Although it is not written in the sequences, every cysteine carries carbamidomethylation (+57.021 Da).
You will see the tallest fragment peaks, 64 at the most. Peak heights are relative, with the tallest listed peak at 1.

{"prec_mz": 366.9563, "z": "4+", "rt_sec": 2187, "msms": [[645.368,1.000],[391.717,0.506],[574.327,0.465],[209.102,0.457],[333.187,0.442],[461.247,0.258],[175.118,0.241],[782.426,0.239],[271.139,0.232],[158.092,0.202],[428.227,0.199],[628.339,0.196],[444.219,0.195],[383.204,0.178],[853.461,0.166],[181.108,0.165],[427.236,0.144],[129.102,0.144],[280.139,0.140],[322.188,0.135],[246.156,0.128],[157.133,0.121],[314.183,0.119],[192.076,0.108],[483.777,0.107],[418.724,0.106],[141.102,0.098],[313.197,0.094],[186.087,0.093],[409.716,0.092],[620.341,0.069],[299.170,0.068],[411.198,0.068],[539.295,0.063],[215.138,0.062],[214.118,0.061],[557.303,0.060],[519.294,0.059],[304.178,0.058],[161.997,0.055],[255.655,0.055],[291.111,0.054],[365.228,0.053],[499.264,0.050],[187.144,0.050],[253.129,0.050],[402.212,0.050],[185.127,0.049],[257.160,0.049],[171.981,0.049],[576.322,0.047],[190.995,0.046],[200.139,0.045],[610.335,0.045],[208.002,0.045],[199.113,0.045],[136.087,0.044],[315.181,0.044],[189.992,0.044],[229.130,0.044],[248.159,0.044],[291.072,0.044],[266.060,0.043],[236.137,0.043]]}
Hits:
  AK(+114.04)NALAHALQSAR, near certain
Mods: a diglycine remnant of ubiquitin on K2 | Chemical formula: C61H105N23O19 | Precursor mass error: +0.3 ppm | Intensity explained: 77% | Cleavages seen: 11 of 12 | Stretches of unproven order: A1-K2
Interpreted peaks: 157.133 int. AL-CO; 158.092 y1-NH3; 175.118 y1; 181.108 int. AH-CO; 185.127 int. AL; 186.087 int. NA; 209.102 int. AH; 229.130 y2-NH3; 246.156 y2; 280.139 int. AHA; 299.170 int. NAL; 314.183 b2; 315.181 y3-H2O; 322.188 int. LAH; 333.187 y3; 383.204 y7-NH3²⁺; 391.717 y7²⁺; 402.212 b7-NH3²⁺; 411.198 b3-NH3; 418.724 y8-NH3²⁺; 427.236 y8²⁺; 428.227 b3; 444.219 y4-NH3; 461.247 y4; 483.777 y9²⁺; 499.264 b4; 519.294 y10²⁺; 557.303 y5-NH3; 574.327 y5; 576.322 y11²⁺; 610.335 b11²⁺; 628.339 y6-NH3; 645.368 y6; 782.426 y7; 853.461 y8

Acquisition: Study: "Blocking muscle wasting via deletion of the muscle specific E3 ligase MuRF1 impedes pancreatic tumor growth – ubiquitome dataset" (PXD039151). Species: Mus musculus. The sample: material: tibialis anterior muscle (pooled); extract: diGly (K-ε-GG) ubiquitin remnant peptide enrichment. The digest was prepared with trypsin. Data were collected with HCD fragmentation on Orbitrap Fusion Lumos.